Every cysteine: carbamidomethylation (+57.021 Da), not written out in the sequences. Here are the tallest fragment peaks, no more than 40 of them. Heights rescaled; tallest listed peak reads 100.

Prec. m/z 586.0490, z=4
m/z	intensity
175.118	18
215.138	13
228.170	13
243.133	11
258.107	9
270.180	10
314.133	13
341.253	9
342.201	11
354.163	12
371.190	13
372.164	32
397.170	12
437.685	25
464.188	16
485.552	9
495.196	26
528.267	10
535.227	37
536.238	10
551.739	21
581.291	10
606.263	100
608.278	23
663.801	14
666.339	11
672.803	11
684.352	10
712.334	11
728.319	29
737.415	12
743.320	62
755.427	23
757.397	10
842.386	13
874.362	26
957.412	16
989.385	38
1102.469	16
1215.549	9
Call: VKLPTDTLQELLDMHAACER picked at isotope +1
Confidence: fairly confident
Alternatives: nothing close
Chemical formula: C99H166N28O33S2
Theoretical neutral mass: 2339.1614 Da
Source protein: Guanylate-binding protein 6 (GBP6, Q6ZN66)
Precursor neutral mass: 2340.167 Da (M+1 peak)
Assigned peaks:
y1 175.118
int TL 215.138
b2 228.170
int EL 243.133
int QE 258.107
b5²⁺ 270.180
int PTD 314.133
b3 341.253
int LLD 342.201
int LQE 371.190
y6²⁺ 372.164
y7²⁺ 437.685
y3 464.188
y8²⁺ 495.196
int PTDTL 528.267
y4 535.227
y9²⁺ 551.739
parent-H2O⁴⁺ 581.291
y5 606.263
y10²⁺ 608.278
y11-H2O²⁺ 663.801
y11²⁺ 672.803
y12-NH3²⁺ 728.319
b7-H2O 737.415
y6 743.320
b7 755.427
y7 874.362
y8 989.385
y9 1102.469
y10 1215.549

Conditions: The specimen is from Homo sapiens. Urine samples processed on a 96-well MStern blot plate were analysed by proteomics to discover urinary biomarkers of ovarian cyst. Sample details: material: urine; method: MStern blot, Q Exactive, 75 min gradient, DDA. The peptides come from proteins digested with trypsin. Tandem mass spectra were obtained by HCD.